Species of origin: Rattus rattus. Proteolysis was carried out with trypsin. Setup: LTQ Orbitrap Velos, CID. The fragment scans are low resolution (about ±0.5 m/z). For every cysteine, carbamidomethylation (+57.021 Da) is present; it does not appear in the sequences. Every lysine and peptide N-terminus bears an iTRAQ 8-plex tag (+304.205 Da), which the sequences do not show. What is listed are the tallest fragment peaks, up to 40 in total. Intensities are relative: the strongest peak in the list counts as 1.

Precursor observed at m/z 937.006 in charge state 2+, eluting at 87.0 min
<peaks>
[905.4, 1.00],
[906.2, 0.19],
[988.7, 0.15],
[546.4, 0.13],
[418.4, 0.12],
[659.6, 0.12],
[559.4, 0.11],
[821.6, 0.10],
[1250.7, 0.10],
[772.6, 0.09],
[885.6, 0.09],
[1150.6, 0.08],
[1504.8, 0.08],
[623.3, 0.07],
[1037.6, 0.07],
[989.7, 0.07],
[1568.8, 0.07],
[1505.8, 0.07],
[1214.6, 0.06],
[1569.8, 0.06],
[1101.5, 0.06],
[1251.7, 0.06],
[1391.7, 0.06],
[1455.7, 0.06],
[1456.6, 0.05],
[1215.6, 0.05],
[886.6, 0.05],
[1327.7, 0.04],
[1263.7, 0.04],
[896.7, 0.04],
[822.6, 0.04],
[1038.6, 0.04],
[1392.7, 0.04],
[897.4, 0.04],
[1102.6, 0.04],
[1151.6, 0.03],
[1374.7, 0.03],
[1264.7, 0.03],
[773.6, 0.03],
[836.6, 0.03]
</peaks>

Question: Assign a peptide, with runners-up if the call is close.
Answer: LQIITDFDM[Oxidation]TLSR, probability 0.99

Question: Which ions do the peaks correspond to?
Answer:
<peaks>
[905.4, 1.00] unassigned,
[906.2, 0.19] unassigned,
[988.7, 0.15] b6,
[546.4, 0.13] b2,
[418.4, 0.12] b1,
[659.6, 0.12] b3,
[559.4, 0.11] unassigned,
[821.6, 0.10] unassigned,
[1250.7, 0.10] b8,
[772.6, 0.09] b4,
[885.6, 0.09] y7,
[1150.6, 0.08] unassigned,
[1504.8, 0.08] unassigned,
[623.3, 0.07] y5,
[1037.6, 0.07] unassigned,
[989.7, 0.07] b6 isotope,
[1568.8, 0.07] unassigned,
[1505.8, 0.07] unassigned,
[1214.6, 0.06] y10,
[1569.8, 0.06] unassigned,
[1101.5, 0.06] y9,
[1251.7, 0.06] b8 isotope,
[1391.7, 0.06] unassigned,
[1455.7, 0.06] y12,
[1456.6, 0.05] y12 isotope,
[1215.6, 0.05] y10 isotope,
[886.6, 0.05] y7 isotope,
[1327.7, 0.04] y11,
[1263.7, 0.04] unassigned,
[896.7, 0.04] unassigned,
[822.6, 0.04] unassigned,
[1038.6, 0.04] unassigned,
[1392.7, 0.04] unassigned,
[897.4, 0.04] unassigned,
[1102.6, 0.04] y9 isotope,
[1151.6, 0.03] unassigned,
[1374.7, 0.03] unassigned,
[1264.7, 0.03] unassigned,
[773.6, 0.03] b4 isotope,
[836.6, 0.03] unassigned
</peaks>

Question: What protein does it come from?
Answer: 5'-nucleotidase (Nt5c3a, A6K120, Rattus norvegicus), residues 78 to 90.

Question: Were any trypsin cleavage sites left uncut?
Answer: Count: 0.